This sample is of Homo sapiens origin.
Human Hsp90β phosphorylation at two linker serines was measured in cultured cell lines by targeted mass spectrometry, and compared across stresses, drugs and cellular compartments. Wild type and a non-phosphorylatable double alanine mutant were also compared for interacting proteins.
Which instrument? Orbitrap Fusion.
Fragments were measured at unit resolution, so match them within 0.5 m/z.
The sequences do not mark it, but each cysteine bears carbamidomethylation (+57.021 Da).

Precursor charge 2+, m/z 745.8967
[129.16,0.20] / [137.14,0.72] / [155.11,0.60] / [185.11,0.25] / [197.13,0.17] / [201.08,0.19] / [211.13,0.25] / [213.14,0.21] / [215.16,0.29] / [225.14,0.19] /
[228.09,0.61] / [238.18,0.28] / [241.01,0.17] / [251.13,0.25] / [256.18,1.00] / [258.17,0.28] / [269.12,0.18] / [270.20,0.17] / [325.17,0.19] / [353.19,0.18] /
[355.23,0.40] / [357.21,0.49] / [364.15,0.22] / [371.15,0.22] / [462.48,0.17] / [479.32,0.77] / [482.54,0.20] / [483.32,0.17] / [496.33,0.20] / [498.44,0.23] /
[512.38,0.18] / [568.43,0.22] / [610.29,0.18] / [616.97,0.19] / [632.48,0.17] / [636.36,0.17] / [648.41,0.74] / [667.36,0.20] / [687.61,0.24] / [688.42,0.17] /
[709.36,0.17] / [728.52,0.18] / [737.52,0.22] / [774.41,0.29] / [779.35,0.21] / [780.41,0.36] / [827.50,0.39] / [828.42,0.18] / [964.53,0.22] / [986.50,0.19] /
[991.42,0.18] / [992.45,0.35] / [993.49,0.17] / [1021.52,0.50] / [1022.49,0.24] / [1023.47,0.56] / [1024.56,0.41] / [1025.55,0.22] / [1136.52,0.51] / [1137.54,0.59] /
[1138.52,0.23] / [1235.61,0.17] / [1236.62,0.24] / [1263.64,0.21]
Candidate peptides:
1. VQELGHGCAALVTK[Label:13C(6)15N(2)] - confident
PTMs: a heavy SILAC label on K14; Chemical formula: C57[13C]6H107N17[15N]2O20S; Monoisotopic mass: 1489.7802 Da; Cleavages seen: 10 of 13; Organism: Homo sapiens; Neutral mass: 1489.779 Da; Residues whose order the peaks leave open: V1-Q2, G7-C8
Peak identities: 256.18 is y2, 137.14 is y1-18, 228.09 is b2, 155.11 is y1, 1023.47 is b10, 1136.52 is b11, 1021.52 is y10, 357.21 is b3, 1024.56 is b10 13C, 355.23 is y3, 827.50 is y8, 238.18 is y2-18, 211.13 is b2-17, 1022.49 is y10 13C, 964.53 is y9, 1263.64 is y12, 610.29 is y6, 512.38 is b10(2+), 828.42 is y8 13C, 636.36 is a6, 1235.61 is b12, 632.48 is y12(2+)